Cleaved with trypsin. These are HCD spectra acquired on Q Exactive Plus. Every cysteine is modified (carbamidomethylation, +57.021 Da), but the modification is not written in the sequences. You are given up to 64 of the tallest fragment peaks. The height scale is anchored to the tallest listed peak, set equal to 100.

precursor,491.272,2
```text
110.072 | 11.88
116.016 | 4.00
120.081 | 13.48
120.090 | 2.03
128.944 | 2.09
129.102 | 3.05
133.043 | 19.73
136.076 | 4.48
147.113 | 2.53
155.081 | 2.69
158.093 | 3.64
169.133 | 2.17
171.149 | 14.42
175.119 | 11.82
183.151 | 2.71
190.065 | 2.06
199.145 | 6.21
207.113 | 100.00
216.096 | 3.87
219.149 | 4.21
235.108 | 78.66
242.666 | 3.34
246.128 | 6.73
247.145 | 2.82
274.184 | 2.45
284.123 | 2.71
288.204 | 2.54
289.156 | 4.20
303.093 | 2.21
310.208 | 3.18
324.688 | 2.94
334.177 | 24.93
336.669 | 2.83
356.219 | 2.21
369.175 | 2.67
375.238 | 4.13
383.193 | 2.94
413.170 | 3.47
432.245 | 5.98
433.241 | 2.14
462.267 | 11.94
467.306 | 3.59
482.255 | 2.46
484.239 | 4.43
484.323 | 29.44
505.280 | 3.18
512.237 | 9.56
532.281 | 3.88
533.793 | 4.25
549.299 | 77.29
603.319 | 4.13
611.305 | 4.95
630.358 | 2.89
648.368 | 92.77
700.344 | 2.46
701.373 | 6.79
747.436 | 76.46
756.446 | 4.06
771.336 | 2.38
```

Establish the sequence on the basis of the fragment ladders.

In neutral form, the 2+ precursor at m/z 491.272 has a mass of 980.529 Da.

y series, C-terminal residue first, counted from water plus a proton (19.018):
y1 175.119: +156.101 = R
y2 288.204: +113.085 = L/I
y3 375.238: +87.034 = S
y4 462.267: +87.029 = S
y5 549.299: +87.032 = S
y6 648.368: +99.069 = V
y7 747.436: +99.068 = V
Whole peptide (MH+) minus the last y ion: 234.10 = perhaps A + Y, or F + S, or H + P (order unknown)

Reading from the N-terminal end, the b series starts at a proton (1.007):
b2 235.108: +234.101 = perhaps A + Y, or F + S, or H + P (order unknown)
b3 334.177: +99.069 = V
b4 433.241: +99.064 = V

These singly charged ions give only part of the sequence: [gap 234.101]VVSSSLR. I and L are not distinguished.

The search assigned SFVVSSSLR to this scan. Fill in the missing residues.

SF weighs 234.100, for the gap of 234.101.
Whole peptide: calculated 980.529 Da, measured 980.529.

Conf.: 99%
Assigned peaks: y1 = 175.119 | y2 = 288.204 | y3 = 375.238 | y4 = 462.267 | y5 = 549.299 | y6 = 648.368 | y6++ = 324.688 | y7 = 747.436 | b2 = 235.108 | b3 = 334.177 | b4 = 433.241 | y1-NH3 = 158.093 | y6-H2O = 630.358 | a2 = 207.113 | int(VV-CO) = 171.149 | int(VV) = 199.145 | int(FV-CO) = 219.149 | int(FV) = 247.145 | imm F = 120.081